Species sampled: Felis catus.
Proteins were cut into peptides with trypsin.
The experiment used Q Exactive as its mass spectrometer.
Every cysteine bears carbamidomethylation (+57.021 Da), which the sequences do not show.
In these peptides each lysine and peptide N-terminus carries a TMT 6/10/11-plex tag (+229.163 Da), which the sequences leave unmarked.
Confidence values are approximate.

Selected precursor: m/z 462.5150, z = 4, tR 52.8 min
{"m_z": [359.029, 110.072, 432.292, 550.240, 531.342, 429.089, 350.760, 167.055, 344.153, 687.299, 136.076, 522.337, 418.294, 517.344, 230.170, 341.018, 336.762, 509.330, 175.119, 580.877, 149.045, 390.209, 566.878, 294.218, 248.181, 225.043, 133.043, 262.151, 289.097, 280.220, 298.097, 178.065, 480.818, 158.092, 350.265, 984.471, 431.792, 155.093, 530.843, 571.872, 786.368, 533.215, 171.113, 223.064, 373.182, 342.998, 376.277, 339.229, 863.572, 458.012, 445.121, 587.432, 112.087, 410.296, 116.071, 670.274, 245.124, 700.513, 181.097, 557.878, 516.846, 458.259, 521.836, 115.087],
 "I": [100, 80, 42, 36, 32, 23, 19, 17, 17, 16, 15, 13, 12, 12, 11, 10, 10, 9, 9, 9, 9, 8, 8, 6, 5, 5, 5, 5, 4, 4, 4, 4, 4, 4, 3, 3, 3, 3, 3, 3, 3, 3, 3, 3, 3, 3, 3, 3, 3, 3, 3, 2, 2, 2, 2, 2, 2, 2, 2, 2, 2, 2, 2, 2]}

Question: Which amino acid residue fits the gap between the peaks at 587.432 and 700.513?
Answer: Subtraction gives 113.081, which matches the residue mass of leucine or isoleucine (L/I) (113.084).

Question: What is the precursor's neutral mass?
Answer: The m/z less the proton mass (1.00728), all multiplied by 4, is 1846.031 Da.

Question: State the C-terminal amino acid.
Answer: Arginine, i.e. R.

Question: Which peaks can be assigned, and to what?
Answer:
mz,ion
175.119,y1 +R
262.151,y2 +S
390.209,y3 +Q
550.240,y4 +C
687.299,y5 +H
344.153,y5²⁺
786.368,y6 +V
984.471,y8 +PT
587.432,b1 +K
294.218,b1²⁺
700.513,b2 +I
350.760,b2²⁺
863.572,b3 +Y
432.292,b3²⁺
480.818,b4²⁺ +P
531.342,b5²⁺ +T
580.877,b6²⁺ +V
158.092,y1-NH3
245.124,y2-NH3
373.182,y3-NH3
533.215,y4-NH3
670.274,y5-NH3
522.337,b5-H2O²⁺
571.872,b6-H2O²⁺
458.012,precursor-H2O⁴⁺
458.259,precursor-NH3⁴⁺
289.097,int CQ
298.097,int HC
110.072,imm. H
112.087,imm. R-NH3
133.043,imm. C(cam)
136.076,imm. Y
230.170,whole tag

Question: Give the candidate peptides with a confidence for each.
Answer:
  KIYPTVHCQSR (confident)

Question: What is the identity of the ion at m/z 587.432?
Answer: The peak at m/z 587.432 is assigned to b1, which represents the first residue (K), charge 1+.

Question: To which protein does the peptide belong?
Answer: Cystatin kininogen-type domain-containing protein (KNG1, A0ABI7ZEX4), residues 363 to 373.

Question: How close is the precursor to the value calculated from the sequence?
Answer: From the calculated m/z, 462.5145, an error of +1.1 ppm follows.